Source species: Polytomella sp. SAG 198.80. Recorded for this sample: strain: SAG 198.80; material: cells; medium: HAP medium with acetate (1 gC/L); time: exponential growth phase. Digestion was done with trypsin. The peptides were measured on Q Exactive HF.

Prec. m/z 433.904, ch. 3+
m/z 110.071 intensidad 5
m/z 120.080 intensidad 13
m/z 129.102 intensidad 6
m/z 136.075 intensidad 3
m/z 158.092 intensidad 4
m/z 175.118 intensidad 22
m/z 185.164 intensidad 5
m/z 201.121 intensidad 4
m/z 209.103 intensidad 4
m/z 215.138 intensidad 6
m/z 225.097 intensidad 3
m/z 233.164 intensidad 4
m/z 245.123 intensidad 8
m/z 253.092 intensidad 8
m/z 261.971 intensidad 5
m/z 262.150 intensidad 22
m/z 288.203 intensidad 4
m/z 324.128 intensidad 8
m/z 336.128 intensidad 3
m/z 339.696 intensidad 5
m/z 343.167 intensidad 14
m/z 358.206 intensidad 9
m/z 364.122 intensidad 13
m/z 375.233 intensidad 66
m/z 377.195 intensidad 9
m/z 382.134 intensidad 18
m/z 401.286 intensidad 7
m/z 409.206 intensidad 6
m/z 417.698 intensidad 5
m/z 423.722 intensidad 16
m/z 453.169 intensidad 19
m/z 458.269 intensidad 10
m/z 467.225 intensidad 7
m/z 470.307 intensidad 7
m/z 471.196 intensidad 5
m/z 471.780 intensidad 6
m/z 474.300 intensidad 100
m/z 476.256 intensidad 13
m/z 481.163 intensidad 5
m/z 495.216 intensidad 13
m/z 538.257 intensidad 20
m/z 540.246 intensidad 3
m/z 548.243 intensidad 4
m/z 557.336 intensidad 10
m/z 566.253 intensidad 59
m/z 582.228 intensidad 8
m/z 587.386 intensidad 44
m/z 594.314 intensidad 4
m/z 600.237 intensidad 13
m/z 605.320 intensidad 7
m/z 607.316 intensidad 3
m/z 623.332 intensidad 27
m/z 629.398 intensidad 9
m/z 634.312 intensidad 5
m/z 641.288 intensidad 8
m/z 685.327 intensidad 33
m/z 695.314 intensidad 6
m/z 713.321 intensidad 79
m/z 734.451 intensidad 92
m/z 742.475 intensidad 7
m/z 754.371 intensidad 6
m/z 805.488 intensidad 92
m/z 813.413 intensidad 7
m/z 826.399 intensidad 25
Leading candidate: LEDHAFIVLSR (99%)
Modified residues: none
Elemental formula: C59H94N16O17
Explained intensity: 77%
Bond coverage: 8 of 10
Observed mass: 1298.690 Da
Interpreted peaks: {"175.118": "y1", "262.150": "y2", "375.233": "y3", "474.300": "y4", "587.386": "y5", "734.451": "y6", "805.488": "y7", "471.780": "y8^2", "495.216": "b4", "566.253": "b5", "713.321": "b6", "826.399": "b7", "158.092": "y1-NH3", "245.123": "y2-NH3", "358.206": "y3-NH3", "548.243": "b5-H2O", "695.314": "b6-H2O", "215.138": "a2", "467.225": "a4", "538.257": "a5", "685.327": "a6", "201.121": "int(LS)", "209.103": "int(HA)", "225.097": "int(DH-CO)", "253.092": "int(DH)", "324.128": "int(DHA)", "364.122": "int(EDH-H2O)", "382.134": "int(EDH)", "453.169": "int(EDHA)", "471.196": "int(DHAF)", "110.071": "imm. H", "120.080": "imm. F"}